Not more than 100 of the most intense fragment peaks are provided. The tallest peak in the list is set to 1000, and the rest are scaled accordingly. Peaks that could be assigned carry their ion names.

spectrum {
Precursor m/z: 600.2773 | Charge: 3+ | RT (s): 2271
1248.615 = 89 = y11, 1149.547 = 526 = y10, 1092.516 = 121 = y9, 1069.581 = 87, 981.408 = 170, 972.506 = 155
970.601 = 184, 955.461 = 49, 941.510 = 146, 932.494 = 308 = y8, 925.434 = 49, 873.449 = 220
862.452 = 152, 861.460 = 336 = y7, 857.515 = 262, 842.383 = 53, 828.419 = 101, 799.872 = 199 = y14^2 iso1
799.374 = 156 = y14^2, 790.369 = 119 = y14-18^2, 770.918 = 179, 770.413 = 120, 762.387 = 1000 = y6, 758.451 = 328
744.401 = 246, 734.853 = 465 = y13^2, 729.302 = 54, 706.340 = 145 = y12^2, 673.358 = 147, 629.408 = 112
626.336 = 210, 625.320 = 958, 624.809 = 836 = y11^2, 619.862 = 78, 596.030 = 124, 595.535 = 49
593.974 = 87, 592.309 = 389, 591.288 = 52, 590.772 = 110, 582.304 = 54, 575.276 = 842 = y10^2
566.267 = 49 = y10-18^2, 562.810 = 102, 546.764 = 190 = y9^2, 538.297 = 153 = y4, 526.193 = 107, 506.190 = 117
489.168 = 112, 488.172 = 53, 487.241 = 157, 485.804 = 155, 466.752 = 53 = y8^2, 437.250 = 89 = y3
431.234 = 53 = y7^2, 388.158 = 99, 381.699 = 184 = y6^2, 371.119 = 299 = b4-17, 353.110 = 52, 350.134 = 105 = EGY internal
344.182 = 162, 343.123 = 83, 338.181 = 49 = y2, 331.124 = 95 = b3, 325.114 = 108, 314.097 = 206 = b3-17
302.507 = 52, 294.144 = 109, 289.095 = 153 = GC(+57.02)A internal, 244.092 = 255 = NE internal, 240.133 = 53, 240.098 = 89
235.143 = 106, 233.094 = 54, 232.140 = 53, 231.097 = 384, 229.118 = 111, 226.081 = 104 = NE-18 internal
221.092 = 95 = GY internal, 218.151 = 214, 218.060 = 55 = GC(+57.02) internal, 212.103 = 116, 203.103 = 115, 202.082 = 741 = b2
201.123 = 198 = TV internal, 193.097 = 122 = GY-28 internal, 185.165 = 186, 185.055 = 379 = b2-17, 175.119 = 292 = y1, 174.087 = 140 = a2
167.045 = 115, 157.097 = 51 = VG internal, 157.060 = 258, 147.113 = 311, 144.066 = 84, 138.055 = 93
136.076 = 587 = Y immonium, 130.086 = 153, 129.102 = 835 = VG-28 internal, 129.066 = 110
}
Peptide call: SNEGYVGC(+57.02)AVHSTVYR (prob. 0.99)
Share of listed intensity explained: 54%
Residues the ladder does not order: S1-N2, H11-S12
Likely also present: TELVEVNLRK (2+, m/z 600.85): y1 147.113, b2 231.097, b3 344.182, y5 629.408, y6 758.451, y7 857.515, y8 970.601

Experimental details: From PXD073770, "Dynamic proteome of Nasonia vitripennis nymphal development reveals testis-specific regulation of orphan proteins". Sample species: Nasonia vitripennis. The digestion used trypsin. The spectra were recorded on Q Exactive HF.